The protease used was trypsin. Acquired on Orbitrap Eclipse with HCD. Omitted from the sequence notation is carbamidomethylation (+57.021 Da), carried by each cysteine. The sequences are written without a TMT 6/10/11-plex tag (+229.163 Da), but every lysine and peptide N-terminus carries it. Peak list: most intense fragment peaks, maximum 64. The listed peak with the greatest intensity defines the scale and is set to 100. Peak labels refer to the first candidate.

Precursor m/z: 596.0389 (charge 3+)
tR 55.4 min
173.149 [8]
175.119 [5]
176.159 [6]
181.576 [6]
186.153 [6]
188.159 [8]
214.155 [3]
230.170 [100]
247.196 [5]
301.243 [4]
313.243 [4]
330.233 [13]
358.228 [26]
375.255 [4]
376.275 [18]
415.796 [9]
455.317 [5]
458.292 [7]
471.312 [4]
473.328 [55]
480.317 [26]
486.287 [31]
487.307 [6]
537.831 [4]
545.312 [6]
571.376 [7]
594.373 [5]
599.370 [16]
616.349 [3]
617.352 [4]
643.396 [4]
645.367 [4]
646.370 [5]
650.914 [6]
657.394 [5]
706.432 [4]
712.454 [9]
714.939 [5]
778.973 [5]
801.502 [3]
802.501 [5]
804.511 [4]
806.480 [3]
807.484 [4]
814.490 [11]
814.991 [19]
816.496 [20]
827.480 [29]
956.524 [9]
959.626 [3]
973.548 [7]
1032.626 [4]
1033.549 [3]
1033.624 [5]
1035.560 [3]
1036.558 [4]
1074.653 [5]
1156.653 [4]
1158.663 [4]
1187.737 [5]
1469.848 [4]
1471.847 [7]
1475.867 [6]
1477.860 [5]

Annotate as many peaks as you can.
tag ion at 230.17 | a1 at 330.23 | b1 at 358.23 | y1 at 376.28 | y3(2+) at 415.80 | y2-H2O at 455.32 | a2 at 458.29 | y4-H2O(2+) at 471.31 | y2 at 473.33 | y4(2+) at 480.32 | b2 at 486.29 | EK internal at 487.31 | y5(2+) at 537.83 | a3 at 571.38 | y6(2+) at 594.37 | b3 at 599.37 | y7(2+) at 650.91 | b7(2+) at 657.39 | y8-NH3(2+) at 706.43 | b4 at 712.45 | y8(2+) at 714.94 | b5 at 827.48 | b6 at 956.52 | y4 at 959.63 | y5 at 1074.65 | y6 at 1187.74

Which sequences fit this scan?
QQILDEKPK - confident

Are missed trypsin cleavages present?
None were missed.

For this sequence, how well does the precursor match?
The calculated m/z equals 596.0396; accordingly, the error equals -1.1 ppm.

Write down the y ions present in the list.
y1, y2, y3, y4, y5, y6, y7 and y8.

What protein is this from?
1-phosphatidylinositol 4,5-bisphosphate phosphodiesterase beta-1 (Plcb1, Q9Z1B3), residues 1133 to 1141; the same sequence is also encoded elsewhere (other genes: 1).